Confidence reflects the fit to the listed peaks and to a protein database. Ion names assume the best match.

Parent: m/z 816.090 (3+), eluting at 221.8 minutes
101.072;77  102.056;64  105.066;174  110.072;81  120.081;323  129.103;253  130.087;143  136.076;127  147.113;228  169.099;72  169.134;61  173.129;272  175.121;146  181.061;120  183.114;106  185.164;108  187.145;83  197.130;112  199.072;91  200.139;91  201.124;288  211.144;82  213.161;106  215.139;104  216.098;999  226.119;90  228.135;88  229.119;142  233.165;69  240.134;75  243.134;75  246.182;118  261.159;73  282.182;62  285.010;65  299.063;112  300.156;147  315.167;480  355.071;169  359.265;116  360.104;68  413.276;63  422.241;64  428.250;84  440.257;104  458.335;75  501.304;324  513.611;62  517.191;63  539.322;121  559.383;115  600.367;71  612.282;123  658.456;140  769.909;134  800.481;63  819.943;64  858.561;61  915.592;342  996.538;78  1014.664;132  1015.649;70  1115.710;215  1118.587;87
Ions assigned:
y1 +K	147.113
y2 +V	246.182
y3 +L	359.265
y4 +V	458.335
y5 +T	559.383
y6 +V	658.456
y8 +SL	858.561
y9 +G	915.592
y10 +V	1014.664
y11 +T	1115.710
b2 +SQ	216.098
b3 +V	315.167
b4 +L	428.250
y1-H2O	129.103
y1-NH3	130.087
b2-NH3	199.072
internal-DDE	360.104
internal-LVTV	413.276
immonium Q	101.072
immonium E	102.056
Top candidate: SQVLDDEDSN[Deamidated]NITVGSLVTVLVK
ID confidence: 50%
Lower-ranked matches: SQVLDDEDSNN[Deamidated]ITVGSLVTVLVK 45%
Protein match: Translocation protein SEC63 homolog (SEC63, Q9UGP8); Taxon: Homo sapiens

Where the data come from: Source organism: Homo sapiens. The sample: material: peripheral blood mononuclear cells; treatment: inflammatory stimulation; extract: nuclear proteins; method: Q Exactive LC-MS/MS. Digestion: trypsin. Fragmentation was carried out by HCD.